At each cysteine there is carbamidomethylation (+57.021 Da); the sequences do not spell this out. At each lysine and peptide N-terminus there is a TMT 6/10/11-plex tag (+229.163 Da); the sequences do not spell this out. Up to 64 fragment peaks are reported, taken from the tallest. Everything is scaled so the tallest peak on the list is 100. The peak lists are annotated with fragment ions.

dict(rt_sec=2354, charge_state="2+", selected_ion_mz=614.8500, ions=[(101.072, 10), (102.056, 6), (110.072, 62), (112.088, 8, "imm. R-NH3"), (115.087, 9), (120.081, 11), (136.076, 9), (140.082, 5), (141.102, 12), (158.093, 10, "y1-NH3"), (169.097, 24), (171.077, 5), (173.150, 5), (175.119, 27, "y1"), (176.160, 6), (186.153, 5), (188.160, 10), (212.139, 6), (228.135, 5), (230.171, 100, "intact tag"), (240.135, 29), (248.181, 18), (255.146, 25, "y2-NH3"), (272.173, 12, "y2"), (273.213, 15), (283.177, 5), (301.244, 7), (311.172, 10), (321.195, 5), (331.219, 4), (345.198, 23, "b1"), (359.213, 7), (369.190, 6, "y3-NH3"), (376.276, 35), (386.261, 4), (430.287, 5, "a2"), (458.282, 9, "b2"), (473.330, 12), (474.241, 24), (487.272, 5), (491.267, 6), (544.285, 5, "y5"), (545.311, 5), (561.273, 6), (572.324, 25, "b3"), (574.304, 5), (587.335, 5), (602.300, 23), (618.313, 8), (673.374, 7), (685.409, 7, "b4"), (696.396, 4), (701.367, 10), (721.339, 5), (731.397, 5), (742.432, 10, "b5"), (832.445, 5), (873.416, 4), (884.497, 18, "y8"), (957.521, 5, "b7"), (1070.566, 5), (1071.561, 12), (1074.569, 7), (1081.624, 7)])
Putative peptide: DLNLGTNPR 0.99
Monoisotopic mass: 1227.6774 Da; Precursor error: +6.5 ppm; Matched intensity: 37%; Backbone bonds with an ion: 7 of 8; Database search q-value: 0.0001; Observed mass: 1227.685 Da; Residues the ladder does not order: T6-N7

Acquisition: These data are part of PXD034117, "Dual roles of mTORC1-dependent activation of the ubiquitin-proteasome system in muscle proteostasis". The biological material was derived from Mus musculus. Conditions of this sample: material: skeletal muscle. Peptides were generated by digestion with trypsin. The peptides were measured on Q Exactive HF.